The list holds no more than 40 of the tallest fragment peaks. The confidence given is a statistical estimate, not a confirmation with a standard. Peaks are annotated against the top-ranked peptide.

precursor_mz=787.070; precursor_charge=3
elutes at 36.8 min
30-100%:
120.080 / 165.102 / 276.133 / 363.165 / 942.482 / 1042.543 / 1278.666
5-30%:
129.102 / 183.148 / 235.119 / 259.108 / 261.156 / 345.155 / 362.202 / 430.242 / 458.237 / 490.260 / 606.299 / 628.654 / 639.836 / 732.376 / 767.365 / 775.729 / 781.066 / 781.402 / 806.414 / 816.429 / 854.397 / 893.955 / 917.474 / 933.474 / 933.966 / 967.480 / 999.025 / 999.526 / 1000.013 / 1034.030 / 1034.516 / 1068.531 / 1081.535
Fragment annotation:
- 261.156: y2 +NK
- 362.202: y3 +T
- 490.260: y4 +Q
- 767.365: y6 +NY
- 854.397: y7 +S
- 967.480: y8 +L
- 1068.531: y9 +T
- 1278.666: y11 +PL
- 639.836: y11^2+
- 893.955: y15^2+
- 942.482: y16^2+ +P
- 999.025: y17^2+ +L
- 1042.543: y18^2+ +S
- 276.133: b2 +FQ
- 363.165: b3 +S
- 1081.535: b9
- 129.102: y1-H2O
- 933.474: y16-H2O^2+
- 933.966: y16-NH3^2+
- 1034.030: y18-NH3^2+
- 259.108: b2-NH3
- 345.155: b3-H2O
- 458.237: b4-H2O
- 781.066: precursor-H2O^3+
- 781.402: precursor-NH3^3+
- 235.119: int PH
- 606.299: int PHENK
- 120.080: F immonium
- 999.526: y17^2+ iso1
Proposed sequence: FQSLPHENKPLTLSNYQTNK
Match confidence: 99%
Monoisotopic mass: 2358.1968 Da
Share of listed intensity explained: 84%
Backbone bonds with an ion: 12 of 19
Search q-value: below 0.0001
Protein: Cystatin-B (CSTB, P04080)
Location: 70-89
Species: Homo sapiens
Cleavage: one end was not made by the enzyme
Order taken from the database: F1-Q2, H6-K9, P10-L11, N15-Y16, N19-K20

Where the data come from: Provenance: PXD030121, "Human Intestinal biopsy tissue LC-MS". Taxon: Homo sapiens. Recorded for this sample: material: colon biopsy tissue; clinical group: severe ulcerative colitis; treatment: none (no infliximab history). The proteins had been digested by trypsin. Instrument = Orbitrap Exploris 480; fragmentation = HCD.